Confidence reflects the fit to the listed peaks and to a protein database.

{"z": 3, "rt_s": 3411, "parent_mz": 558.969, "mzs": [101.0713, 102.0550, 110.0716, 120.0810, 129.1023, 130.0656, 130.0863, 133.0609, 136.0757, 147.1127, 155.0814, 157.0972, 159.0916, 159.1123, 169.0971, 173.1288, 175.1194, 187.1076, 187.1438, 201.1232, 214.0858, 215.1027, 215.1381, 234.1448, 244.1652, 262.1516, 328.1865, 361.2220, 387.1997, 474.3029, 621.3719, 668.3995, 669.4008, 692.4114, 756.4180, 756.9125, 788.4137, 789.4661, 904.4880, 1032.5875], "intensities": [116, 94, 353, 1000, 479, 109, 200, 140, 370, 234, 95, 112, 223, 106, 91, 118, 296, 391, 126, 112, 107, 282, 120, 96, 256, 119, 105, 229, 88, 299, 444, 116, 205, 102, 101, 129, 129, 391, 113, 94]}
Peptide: VGPEM[+15.9949]IKDPAFLVSR (prob. 0.99)
Mods: oxidation on M5
Elemental formula: C75H123N19O22S
Intensity explained: 56%
Backbone bonds with an ion: 11 of 14
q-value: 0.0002
From protein: U3 small nucleolar ribonucleoprotein protein IMP3 (mRpS4, Q7JZ53)
Residues: 137-151
Taxon: Drosophila melanogaster
Annotation: 175.1194 y1 +R, 262.1516 y2 +S, 361.2220 y3 +V, 474.3029 y4 +L, 621.3719 y5 +F, 692.4114 y6 +A, 789.4661 y7 +P, 904.4880 y8 +D, 1032.5875 y9 +K, 788.4137 y14 2+, 157.0972 b2 +VG, 756.4180 y14-CH4SO 2+, 129.1023 a2, 155.0814 internal GP, 159.1123 internal VS-CO, 169.0971 internal PA, 187.1076 internal VS, 102.0550 imm E, 120.0810 imm F

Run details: Sample organism: Drosophila melanogaster. Digestion protease: trypsin. The instrument in this experiment was Q Exactive; ions were fragmented by HCD.